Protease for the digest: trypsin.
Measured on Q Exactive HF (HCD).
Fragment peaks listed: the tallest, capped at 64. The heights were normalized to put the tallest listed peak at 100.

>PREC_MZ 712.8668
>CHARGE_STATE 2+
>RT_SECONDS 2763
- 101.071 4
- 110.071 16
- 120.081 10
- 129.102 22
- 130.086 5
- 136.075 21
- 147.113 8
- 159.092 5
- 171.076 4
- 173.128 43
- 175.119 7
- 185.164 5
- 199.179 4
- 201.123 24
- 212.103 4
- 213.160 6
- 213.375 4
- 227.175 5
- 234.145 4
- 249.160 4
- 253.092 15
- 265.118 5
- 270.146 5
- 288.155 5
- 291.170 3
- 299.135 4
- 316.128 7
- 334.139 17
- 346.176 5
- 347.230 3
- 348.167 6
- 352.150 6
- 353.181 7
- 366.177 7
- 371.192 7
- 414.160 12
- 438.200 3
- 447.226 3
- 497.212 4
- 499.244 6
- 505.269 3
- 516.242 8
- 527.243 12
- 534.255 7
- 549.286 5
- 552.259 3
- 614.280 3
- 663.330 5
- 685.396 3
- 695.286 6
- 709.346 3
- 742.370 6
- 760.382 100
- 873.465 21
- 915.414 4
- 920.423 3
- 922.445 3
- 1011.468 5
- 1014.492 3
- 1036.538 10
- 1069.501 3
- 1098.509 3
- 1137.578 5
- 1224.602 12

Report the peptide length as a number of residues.
The peptide is 13 residues long.

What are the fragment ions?
147.113: y1 | 234.145: y2 | 347.230: y3 | 549.286: y5 | 663.330: y6 | 760.382: y7 | 873.465: y8 | 1036.538: y9 | 1137.578: y10 | 1224.602: y11 | 201.123: b2 | 288.155: b3 | 129.102: y1-H2O | 130.086: y1-NH3 | 742.370: y7-H2O | 270.146: b3-H2O | 371.192: b4-H2O | 534.255: b5-H2O | 173.128: a2 | 212.103: int PN | 265.118: int TY | 299.135: int PNS | 334.139: int STY-H2O | 352.150: int STY | 414.160: int PNSD | 527.243: int PNSDI | 614.280: int PNSDIS | 136.075: immonium Y

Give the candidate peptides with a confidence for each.
SLSTYIPNSDISK
Est. probability: 99%

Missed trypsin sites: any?
Zero.

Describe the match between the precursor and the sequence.
The calculated value is m/z 712.8670, and the resulting error is -0.3 ppm.

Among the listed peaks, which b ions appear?
b2 and b3.